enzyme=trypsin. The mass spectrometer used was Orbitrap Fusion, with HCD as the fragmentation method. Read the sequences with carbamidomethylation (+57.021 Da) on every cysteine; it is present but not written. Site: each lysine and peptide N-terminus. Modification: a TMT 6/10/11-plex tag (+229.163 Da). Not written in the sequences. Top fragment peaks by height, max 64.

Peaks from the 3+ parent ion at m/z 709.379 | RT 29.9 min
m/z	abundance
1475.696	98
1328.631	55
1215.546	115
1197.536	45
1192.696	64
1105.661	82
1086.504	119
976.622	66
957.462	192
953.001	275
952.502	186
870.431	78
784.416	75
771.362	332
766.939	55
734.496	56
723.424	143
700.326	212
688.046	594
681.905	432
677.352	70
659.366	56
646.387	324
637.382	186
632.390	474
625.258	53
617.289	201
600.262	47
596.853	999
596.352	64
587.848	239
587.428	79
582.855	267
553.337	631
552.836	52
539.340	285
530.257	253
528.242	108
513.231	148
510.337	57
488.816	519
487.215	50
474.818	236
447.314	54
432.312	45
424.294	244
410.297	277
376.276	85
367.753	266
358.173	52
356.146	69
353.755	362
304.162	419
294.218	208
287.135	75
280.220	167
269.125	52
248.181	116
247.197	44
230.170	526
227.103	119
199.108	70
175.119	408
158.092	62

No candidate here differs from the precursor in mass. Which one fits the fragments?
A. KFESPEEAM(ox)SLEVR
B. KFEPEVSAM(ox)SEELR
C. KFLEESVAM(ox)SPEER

C: KFLEESVAM(ox)SPEER. Matched b and y ions: 5 for A, 5 for B and 17 for C.

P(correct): 99%
Peak assignments:
- y(1)-NH3, 158.092
- y(1), 175.119
- PE-CO internal, 199.108
- PE internal, 227.103
- intact tag, 230.170
- y(2)-NH3, 287.135
- b(1)^2+, 294.218
- y(2), 304.162
- PEE internal, 356.146
- b(2)^2+, 367.753
- b(3)^2+, 424.294
- b(4)^2+, 488.816
- y(4)-NH3, 513.231
- y(4), 530.257
- b(5)^2+, 553.337
- b(1), 587.428
- b(6)-H2O^2+, 587.848
- b(6)^2+, 596.853
- y(5)-NH3, 600.262
- y(5), 617.289
- b(7)-H2O^2+, 637.382
- b(7)^2+, 646.387
- b(8)^2+, 681.905
- p-CH4SO^3+, 688.046
- y(6)-CH4SO, 700.326
- b(2), 734.496
- y(7)-CH4SO, 771.362
- y(8)-CH4SO, 870.431
- y(9)-CH4SO, 957.462
- b(4), 976.622
- y(10)-CH4SO, 1086.504
- b(5), 1105.661
- b(6), 1192.696
- y(11)-CH4SO, 1215.546
- y(12)-CH4SO, 1328.631
- y(13)-CH4SO, 1475.696